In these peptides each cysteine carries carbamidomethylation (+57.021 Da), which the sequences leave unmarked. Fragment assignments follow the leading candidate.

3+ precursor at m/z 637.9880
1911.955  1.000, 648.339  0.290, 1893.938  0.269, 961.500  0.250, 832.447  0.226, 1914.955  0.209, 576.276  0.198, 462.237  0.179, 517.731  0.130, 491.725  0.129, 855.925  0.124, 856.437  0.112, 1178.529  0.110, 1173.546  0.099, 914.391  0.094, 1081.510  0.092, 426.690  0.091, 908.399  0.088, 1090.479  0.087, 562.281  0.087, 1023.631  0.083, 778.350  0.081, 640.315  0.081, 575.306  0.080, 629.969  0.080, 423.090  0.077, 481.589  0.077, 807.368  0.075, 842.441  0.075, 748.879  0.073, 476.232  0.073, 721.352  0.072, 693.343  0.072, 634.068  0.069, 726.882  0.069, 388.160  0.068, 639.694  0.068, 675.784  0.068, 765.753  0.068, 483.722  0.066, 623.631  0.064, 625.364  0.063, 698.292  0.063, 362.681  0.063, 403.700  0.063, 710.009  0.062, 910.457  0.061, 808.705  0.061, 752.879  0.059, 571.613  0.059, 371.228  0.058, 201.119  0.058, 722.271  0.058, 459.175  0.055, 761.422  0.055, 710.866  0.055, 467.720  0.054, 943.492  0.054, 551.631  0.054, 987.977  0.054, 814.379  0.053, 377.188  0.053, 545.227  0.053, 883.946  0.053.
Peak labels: 648.339: y5; 761.422: y6 +I; 961.500: y8 +EA; 476.232: b9(2+); 576.276: b11(2+) +EA; 371.228: y3-NH3; 943.492: y8-H2O; 467.720: b9-NH3(2+); 1911.955: p
Assignment: SGNQHKAEVEAIMEQLK
Chance of being right: 0.90
Modified residues: none | Molecular formula: C80H134N24O28S | Calculated monoisotopic mass: 1910.9520 Da | Matched intensity: 30% | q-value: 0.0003 | Precursor neutral mass: 1910.942 Da

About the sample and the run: Sample source (organism): Mus musculus. Sample details: material: sperm from caudal epididymis; time: 8 weeks old; multiplexed genotypes: Tmem232 knockout and wild type. The digest was prepared with trypsin. Instrument = timsTOF Pro. Processing: isotope clusters collapsed and converted to charge 1; other peaks left as measured.